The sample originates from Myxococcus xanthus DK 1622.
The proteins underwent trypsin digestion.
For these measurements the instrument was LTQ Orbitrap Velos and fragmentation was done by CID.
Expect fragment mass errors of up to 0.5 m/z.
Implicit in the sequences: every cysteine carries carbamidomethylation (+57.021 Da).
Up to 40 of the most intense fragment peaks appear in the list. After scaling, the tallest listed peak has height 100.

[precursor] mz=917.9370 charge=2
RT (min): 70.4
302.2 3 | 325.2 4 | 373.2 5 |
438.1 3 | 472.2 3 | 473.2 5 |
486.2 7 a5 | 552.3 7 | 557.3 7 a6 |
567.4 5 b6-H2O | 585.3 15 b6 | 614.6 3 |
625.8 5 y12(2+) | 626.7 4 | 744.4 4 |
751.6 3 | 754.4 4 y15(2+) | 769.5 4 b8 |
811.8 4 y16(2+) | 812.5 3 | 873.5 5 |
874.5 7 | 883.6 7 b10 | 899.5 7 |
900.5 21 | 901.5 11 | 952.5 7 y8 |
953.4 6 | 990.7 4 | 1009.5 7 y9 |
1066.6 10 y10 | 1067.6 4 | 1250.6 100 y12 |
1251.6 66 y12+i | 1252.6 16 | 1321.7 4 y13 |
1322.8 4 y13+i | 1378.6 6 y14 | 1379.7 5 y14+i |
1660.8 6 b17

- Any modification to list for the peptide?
  Negative.

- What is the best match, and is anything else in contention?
  IVDEGAPSGGPSSDMFLR (99%)